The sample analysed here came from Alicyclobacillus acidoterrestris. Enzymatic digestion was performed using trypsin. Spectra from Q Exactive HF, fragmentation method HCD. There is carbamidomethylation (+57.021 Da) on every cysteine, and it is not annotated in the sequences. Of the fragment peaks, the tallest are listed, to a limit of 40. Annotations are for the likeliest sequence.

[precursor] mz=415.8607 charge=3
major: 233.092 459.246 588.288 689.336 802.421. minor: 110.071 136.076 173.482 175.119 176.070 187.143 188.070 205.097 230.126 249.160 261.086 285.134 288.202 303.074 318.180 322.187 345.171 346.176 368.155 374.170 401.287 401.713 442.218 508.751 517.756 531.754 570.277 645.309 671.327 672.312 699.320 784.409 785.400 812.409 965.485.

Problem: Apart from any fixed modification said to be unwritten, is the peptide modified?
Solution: Yes, the peptide has phosphorylation on S2.

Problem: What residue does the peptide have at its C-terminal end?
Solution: R, arginine.

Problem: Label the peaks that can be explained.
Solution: y5 at 689.336, y3 at 459.246, y6 at 802.421, y4 at 588.288, y1 at 175.119, y2 at 322.187, Imm-Y at 136.076, b3-H3PO4 at 346.176, y8-H3PO4++ at 517.756, y5++ at 345.171, y3++ at 230.126, Imm-H at 110.071, y6++ at 401.713, internal-TEH at 368.155, y3-NH3 at 442.218, y5-NH3 at 672.312, y6-NH3 at 785.400, y5-H2O at 671.327, y6-H2O at 784.409, y4-H2O at 570.277, internal-HF at 285.134, y7 at 965.485

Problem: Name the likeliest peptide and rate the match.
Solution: IS[Phospho]YLTEHFR (99%)